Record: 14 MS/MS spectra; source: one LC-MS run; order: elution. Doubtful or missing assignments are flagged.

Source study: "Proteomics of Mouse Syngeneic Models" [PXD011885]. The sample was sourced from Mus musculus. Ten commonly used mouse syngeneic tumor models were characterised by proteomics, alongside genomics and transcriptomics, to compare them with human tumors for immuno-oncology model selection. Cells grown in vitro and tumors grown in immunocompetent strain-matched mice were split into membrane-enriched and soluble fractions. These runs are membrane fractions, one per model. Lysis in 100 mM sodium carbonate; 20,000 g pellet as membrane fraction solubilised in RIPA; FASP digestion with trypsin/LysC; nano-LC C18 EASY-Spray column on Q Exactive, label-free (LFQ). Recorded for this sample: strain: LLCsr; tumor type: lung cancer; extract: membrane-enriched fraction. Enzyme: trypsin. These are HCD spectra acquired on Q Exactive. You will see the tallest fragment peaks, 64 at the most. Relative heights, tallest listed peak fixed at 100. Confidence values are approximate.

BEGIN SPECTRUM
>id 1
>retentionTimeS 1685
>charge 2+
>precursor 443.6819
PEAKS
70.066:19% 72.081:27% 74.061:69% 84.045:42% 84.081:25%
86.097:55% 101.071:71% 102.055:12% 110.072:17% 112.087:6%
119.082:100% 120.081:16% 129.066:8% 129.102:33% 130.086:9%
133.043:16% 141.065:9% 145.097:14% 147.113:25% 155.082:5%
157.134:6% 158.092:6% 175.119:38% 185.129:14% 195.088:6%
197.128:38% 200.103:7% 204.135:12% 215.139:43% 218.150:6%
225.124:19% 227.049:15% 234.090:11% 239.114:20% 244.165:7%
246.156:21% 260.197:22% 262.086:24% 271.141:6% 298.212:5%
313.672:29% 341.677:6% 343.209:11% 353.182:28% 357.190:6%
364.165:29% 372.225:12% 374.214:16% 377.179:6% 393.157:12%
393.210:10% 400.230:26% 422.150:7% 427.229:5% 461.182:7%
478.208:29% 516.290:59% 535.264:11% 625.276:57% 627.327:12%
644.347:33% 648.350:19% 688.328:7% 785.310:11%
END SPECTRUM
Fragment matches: y(1) +K 147.113; y(2) +G 204.135; y(3) +C(+57.02) 364.165; y(4) +N 478.208; y(5) +F 625.276; y(6) +C(+57.02) 785.310; y(6)^2+ 393.157; b(2) +TC(+57.02) 262.086; y(1)-H2O 129.102; y(1)-NH3 130.086; y(4)-NH3 461.182; a(1) 74.061; a(2) 234.090; int(C(+57.02)FN) 422.150; K-NH3 immonium 84.081; F immonium 120.081; C(cam) immonium 133.043
Leading candidate: TC(+57.02)FNC(+57.02)GK
Confidence: 0.99
Modifications: carbamidomethylation on C2 and carbamidomethylation on C5

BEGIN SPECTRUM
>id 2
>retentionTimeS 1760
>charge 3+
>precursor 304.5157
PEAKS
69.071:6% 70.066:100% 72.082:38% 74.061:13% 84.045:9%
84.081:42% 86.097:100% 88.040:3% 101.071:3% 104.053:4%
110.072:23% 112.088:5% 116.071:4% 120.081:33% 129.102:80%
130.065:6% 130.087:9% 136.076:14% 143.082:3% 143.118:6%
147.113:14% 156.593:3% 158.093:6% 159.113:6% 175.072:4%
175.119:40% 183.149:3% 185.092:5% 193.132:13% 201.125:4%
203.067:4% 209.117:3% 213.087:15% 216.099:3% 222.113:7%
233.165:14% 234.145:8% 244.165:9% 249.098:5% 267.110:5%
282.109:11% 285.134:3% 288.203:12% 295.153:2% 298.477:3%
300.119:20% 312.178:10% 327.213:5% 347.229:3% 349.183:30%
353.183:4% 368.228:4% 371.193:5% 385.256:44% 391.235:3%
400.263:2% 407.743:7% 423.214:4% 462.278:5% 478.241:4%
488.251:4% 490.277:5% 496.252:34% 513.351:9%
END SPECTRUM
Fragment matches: y(1) +R 175.119; y(2) +L 288.203; y(3) +P 385.256; y(3)^2+ 193.132; y(4) +K 513.351; y(7)^2+ +DSV 407.743; b(2) +PD 213.087; b(3) +S 300.119; y(1)-NH3 158.093; y(3)-NH3 368.228; b(3)-H2O 282.109; a(2) 185.092; int(DS-CO) 175.072; int(DS) 203.067; P immonium 70.066; V immonium 72.082; K-NH3 immonium 84.081; L/I immonium 86.097; D immonium 88.040; R-NH3 immonium 112.088
Leading candidate: PDSVKPLR
Confidence: 0.99
Modifications: none

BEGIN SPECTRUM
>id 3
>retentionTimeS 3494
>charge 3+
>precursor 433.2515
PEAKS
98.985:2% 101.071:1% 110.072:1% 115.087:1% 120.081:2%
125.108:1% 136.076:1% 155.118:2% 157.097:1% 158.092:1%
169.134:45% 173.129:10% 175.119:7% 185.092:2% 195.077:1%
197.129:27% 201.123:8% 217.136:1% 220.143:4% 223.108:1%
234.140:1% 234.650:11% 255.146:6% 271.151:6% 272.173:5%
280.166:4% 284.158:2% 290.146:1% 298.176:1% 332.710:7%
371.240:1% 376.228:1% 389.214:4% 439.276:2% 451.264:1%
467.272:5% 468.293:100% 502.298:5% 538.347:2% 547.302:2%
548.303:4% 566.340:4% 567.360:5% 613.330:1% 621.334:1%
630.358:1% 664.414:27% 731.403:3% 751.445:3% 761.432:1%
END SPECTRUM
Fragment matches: y(1) +R 175.119; y(2) +D 290.146; y(3) +V 389.214; y(4) +L 502.298; y(5) +Q 630.358; y(6) +T 731.403; b(2) +RN 271.151; b(4) +PV 467.272; b(4)^2+ 234.140; b(5) +V 566.340; y(1)-NH3 158.092; y(5)-NH3 613.330; a(4) 439.276; a(5) 538.347; Q immonium 101.071
Leading candidate: RNPVVTQLVDR isolated at M+1
Confidence: 0.90
Modifications: none

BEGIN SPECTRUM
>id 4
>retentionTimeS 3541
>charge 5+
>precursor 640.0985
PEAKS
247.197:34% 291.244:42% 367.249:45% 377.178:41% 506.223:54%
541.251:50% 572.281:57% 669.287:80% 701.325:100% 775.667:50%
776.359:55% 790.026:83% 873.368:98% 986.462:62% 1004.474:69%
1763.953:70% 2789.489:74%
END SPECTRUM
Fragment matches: y(3) +SDR 377.178; y(4) +E 506.223; y(5) +Y 669.287; y(8) +LGF 986.462; b(6) 572.281; b(7) +E 701.325
Leading candidate: TGRGEAEQPGGGGHGPAPQHTETLGFYESDR isolated at M+1
Confidence: 0.60

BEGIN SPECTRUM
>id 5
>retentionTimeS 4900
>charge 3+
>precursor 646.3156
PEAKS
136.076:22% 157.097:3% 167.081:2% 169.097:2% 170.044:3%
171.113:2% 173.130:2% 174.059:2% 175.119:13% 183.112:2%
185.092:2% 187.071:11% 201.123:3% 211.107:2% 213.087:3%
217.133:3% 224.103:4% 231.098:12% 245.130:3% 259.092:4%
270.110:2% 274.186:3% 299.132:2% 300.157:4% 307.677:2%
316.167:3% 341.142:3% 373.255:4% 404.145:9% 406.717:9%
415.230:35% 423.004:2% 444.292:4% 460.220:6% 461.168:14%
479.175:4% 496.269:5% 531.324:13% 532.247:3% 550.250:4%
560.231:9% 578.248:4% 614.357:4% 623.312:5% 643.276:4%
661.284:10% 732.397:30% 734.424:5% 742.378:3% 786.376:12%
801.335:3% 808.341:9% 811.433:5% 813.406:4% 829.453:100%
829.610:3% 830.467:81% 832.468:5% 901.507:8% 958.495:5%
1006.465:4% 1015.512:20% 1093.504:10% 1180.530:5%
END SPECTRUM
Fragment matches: y(1) +R 175.119; y(2) +V 274.186; y(3) +V 373.255; y(4) +A 444.292; y(5) +S 531.324; y(7) +SN 732.397; y(8) +P 829.453; y(8)^2+ 415.230; y(9) +E 958.495; y(10) +G 1015.512; b(2) +EE 259.092; b(4) +YG 479.175; b(5) +V 578.248; b(7) +TE 808.341; y(8)-H2O 811.433; y(8)-NH3^2+ 406.717; b(3)-H2O 404.145; b(4)-H2O 461.168; b(5)-H2O 560.231; b(6)-H2O 661.284; a(2) 231.098; a(5) 550.250; int(GV) 157.097; int(PS-H2O) 167.081; int(LG) 171.113; int(VT-CO) 173.130; int(VT-H2O) 183.112; int(PS) 185.092; int(GE) 187.071; int(VT) 201.123; int(PSN) 299.132; int(ELG) 300.157; Y immonium 136.076
Leading candidate: EEYGVTELGEPSNSAVVR isolated at M+1
Confidence: 0.99
Modifications: none

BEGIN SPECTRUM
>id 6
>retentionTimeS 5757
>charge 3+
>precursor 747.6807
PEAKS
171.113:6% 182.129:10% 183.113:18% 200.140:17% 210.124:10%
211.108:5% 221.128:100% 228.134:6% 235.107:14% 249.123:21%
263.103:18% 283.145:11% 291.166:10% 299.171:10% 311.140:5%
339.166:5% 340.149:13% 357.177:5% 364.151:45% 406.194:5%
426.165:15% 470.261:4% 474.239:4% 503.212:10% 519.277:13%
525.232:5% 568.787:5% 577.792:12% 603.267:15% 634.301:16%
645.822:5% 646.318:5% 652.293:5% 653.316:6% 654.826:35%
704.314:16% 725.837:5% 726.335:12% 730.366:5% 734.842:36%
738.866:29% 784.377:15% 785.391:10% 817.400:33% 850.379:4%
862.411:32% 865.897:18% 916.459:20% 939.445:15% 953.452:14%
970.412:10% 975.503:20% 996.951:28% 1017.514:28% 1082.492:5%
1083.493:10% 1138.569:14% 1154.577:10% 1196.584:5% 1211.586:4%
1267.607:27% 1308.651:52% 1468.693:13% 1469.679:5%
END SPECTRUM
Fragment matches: y(6) 603.267; y(7) +T 704.314; y(8) +L 817.400; y(9) +V 916.459; y(10) +T 1017.514; y(11) +H 1154.577; y(11)^2+ 577.792; y(12) +G 1211.586; y(13) +P 1308.651; y(13)^2+ 654.826; y(14) +C(+57.02) 1468.693; y(14)^2+ 734.842; y(15)^2+ +V 784.377; y(16)^2+ +Y 865.897; y(17)^2+ +F 939.445; y(18)^2+ +D 996.951; b(2) +TF 249.123; b(3) +D 364.151; y(11)-H2O^2+ 568.787; y(13)-H2O^2+ 645.822; y(13)-NH3^2+ 646.318; y(14)-H2O^2+ 725.837; y(14)-NH3^2+ 726.335; a(2) 221.128; int(FD-CO) 235.107; int(FD) 263.103; int(FY-CO) 283.145; int(FY) 311.140; int(DFY) 426.165; int(DFYV) 525.232
Leading candidate: TFDFYVC(+57.02)PGHTVLTGC(+57.02)GGPR
Confidence: 0.75

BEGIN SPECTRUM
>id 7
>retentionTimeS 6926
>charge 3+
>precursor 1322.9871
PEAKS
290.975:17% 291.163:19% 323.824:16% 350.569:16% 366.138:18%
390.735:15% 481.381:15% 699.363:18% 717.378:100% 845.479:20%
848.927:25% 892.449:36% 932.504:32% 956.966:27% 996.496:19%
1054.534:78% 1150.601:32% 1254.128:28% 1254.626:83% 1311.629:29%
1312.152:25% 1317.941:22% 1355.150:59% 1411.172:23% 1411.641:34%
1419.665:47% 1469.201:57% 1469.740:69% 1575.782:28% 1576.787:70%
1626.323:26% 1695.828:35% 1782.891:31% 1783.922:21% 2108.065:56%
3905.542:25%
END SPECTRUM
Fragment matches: y(3) +SGK 291.163; y(7) 717.378; y(8) +K 845.479; y(9) +S 932.504; y(11) +AF 1150.601; y(14) +GYV 1469.740; y(16) +PE 1695.828; y(17) +S 1782.891; y(20) +PVE 2108.065; y(20)^2+ 1054.534; y(24)^2+ 1254.128; y(25)^2+ +N(+0.98) 1311.629; y(26)^2+ +S 1355.150; y(30)^2+ 1575.782; y(7)-H2O 699.363
Leading candidate: SSIGQNMVTIVQSN(+0.98)GNLDPVESPEGYVAFSKPTEVSGK
Confidence: 0.80
Runners-up: SSIGQNMVTIVQSNGN(+0.98)LDPVESPEGYVAFSKPTEVSGK [0.05]
Localization is not certain.

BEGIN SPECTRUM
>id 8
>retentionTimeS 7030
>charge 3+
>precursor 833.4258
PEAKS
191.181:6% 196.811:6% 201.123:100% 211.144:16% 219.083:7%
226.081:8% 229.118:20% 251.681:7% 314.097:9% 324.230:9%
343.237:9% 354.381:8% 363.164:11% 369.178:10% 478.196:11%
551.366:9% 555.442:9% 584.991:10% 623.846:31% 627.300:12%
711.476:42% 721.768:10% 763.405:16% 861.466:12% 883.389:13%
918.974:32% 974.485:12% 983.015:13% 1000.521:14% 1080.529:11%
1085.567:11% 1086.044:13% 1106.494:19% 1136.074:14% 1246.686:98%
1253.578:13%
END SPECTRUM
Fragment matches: y(7) 711.476; y(12) 1246.686; y(12)^2+ 623.846; y(16)^2+ 861.466; y(17)^2+ +D 918.974; y(18)^2+ +Q 983.015; b(2) +DI 229.118; y(18)-NH3^2+ 974.485; b(4)-H2O 369.178; a(2) 201.123; int(IP) 211.144; int(SFQ) 363.164; int(FQDS) 478.196
Leading candidate: DITGFQDSFQIPDHAN(+0.98)GPLVVVK
Confidence: 0.85
Modifications: deamidation on N16

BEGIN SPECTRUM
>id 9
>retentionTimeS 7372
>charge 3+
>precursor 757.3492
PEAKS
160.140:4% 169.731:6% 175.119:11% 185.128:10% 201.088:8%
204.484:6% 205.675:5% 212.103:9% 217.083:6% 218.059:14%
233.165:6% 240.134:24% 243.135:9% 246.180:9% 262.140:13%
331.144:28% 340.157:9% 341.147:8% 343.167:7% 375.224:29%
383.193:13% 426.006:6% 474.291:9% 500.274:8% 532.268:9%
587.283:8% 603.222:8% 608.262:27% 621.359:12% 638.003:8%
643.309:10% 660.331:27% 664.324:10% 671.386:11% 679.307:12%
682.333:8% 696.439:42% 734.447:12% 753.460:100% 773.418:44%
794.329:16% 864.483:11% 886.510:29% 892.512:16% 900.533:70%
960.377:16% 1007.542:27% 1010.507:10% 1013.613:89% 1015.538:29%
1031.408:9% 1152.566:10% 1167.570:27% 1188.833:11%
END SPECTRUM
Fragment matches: y(2) +DK 262.140; y(3) +I 375.224; y(4) +V 474.291; y(5) +F 621.359; y(6) +L 734.447; y(8) +SA 892.512; y(9) +D 1007.542; y(10) +C(+57.02) 1167.570; b(2) +EA 201.088; b(6) 603.222; b(9) +LED 960.377; b(10) +A 1031.408; b(4)-H2O 341.147
Leading candidate: EASAEDLEDAAC(+57.02)DSALFVIDK isolated at M+1
Confidence: 0.99
Modifications: carbamidomethylation on C12

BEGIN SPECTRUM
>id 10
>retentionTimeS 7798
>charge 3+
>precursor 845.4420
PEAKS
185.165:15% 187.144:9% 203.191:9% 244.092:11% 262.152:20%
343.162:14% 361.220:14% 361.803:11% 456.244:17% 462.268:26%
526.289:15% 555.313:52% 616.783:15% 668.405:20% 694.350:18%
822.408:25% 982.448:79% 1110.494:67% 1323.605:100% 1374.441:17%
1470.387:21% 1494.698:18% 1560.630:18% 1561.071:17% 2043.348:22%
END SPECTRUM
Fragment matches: y(2) +SR 262.152; y(3) +V 361.220; y(4) +T 462.268; y(6) +TM 694.350; y(7) +Q 822.408; y(8) +C(+57.02) 982.448; y(9) +Q 1110.494; y(12) +GGV 1323.605; b(5) 456.244; b(6) +V 555.313; b(7) +L 668.405; a(2) 185.165; int(DGA) 244.092; int(DGAV) 343.162
Leading candidate: VLDGAVLVLC(+57.02)AVGGVQC(+57.02)QTMTVSR isolated at M+1
Confidence: 0.90
Modifications: carbamidomethylation on C10 and carbamidomethylation on C17

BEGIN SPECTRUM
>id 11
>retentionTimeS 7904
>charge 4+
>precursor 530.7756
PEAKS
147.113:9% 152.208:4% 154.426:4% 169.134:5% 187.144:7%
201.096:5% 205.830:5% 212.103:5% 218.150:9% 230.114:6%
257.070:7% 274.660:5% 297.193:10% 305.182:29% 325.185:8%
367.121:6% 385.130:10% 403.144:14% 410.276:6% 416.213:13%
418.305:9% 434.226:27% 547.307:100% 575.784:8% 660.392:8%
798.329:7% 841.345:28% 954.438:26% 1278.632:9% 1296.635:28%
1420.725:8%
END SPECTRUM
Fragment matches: y(1) +K 147.113; y(2) +A 218.150; y(3) +S 305.182; y(4) +E 434.226; y(5) +L 547.307; y(6) +L 660.392; b(3) +AGT 230.114; b(13) 1296.635; y(4)-H2O 416.213; b(3)-H2O 212.103; b(4)-H2O 325.185
Leading candidate: AGTLIMALHDASDYLLESAK isolated at M+1
Confidence: 0.90
Modifications: none

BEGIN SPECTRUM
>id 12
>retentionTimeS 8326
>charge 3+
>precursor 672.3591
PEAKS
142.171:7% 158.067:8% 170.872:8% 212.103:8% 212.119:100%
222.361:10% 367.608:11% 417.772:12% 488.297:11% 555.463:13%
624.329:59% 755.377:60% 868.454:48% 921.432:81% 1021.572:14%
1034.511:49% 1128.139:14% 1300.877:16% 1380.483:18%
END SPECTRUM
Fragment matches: y(6) 624.329; y(7) +M 755.377; y(8) +L 868.454; b(10) 921.432; b(11) +L 1034.511; int(GGP) 212.103
Leading candidate: SPLGGPDPAELLLMGSYLGK
Confidence: 0.90
Modifications: none

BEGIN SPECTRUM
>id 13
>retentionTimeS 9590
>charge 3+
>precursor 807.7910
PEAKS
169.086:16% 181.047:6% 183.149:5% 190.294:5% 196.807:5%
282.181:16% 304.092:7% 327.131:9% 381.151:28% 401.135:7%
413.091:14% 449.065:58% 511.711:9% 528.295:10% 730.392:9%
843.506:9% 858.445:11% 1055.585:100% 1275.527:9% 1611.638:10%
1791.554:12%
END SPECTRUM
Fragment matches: y(7) 843.506; y(9) +PD 1055.585; y(9)^2+ 528.295; b(8) 858.445; int(PIA) 282.181; int(PDN) 327.131
Leading candidate: NTMAELVVPIALLPDNILSQIR isolated at M+1
Confidence: 0.55

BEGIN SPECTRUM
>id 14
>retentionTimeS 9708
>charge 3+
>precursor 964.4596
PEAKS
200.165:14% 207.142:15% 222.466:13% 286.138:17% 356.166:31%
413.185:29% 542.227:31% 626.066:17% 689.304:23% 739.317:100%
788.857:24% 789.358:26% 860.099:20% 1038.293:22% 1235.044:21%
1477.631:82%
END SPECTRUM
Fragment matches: y(11) 1477.631; y(11)^2+ 739.317; y(12)^2+ +V 788.857; b(3) +C(+39.99)LV 356.166; b(4) +G 413.185; b(5) +E 542.227; b(6) +F 689.304; int(VGE) 286.138; y(12)^2+ iso1 789.358
Leading candidate: C(+39.99)LVGEFVSDVLLVPDNC(+57.02)QFFHQER
Confidence: 0.40